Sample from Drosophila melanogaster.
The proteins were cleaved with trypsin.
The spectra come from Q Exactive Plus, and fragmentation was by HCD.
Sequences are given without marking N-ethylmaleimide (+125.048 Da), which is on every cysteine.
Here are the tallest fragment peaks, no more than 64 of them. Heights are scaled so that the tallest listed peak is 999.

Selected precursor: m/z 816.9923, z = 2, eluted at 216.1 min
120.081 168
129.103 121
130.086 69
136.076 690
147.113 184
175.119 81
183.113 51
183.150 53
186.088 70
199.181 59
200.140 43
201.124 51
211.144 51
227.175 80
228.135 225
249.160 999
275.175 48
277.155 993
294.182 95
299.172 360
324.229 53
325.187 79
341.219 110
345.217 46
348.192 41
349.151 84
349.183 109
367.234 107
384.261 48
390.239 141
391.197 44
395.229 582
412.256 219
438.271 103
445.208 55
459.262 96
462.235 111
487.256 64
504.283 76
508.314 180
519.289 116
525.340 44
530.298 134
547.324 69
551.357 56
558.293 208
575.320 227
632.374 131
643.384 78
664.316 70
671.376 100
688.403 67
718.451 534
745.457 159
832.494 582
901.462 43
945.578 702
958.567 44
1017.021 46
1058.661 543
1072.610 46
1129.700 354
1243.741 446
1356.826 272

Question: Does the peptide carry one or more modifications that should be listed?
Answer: No modifications to list.

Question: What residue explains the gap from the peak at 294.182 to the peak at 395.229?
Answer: They sit 101.047 apart, and that matches threonine (T) (residue mass 101.048).

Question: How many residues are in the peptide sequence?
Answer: The peptide is 14 residues long.

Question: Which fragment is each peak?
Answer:
249.160  a2
277.155  b2
945.578  y8
136.076  immonium Y
395.229  y3
832.494  y7
1058.661  y9
718.451  y6
1243.741  y11
299.172  internal LNA
1129.700  y10
1356.826  y12
575.320  b5
228.135  internal LN
412.256  internal LLNA
558.293  b5-NH3
147.113  y1
508.314  y4
120.081  immonium F
390.239  b3
129.103  y1-H2O
341.219  internal LLN
438.271  internal LLNP
671.376  b6-NH3
294.182  y2
227.175  internal LL
325.187  internal LNP
504.283  b4
186.088  internal NA
547.324  a5
130.086  y1-NH3
688.403  b6
487.256  b4-NH3
199.181  internal LL-CO
324.229  internal PLI
183.150  internal PL-CO
211.144  internal PL
200.140  internal LN-CO

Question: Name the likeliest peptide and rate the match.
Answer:
- YLLNALLNPLITFK, 99%

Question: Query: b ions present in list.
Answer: b2, b3, b4, b5 and b6.

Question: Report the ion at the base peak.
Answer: m/z 249.160: a2, the first 2 residues (YL), charge 1+, minus CO.

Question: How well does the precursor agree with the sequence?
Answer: Taking 816.9898 as the calculated m/z, the error equals +3.0 ppm.

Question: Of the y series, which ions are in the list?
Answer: y1, y2, y3, y4, y6, y7, y8, y9, y10, y11 and y12.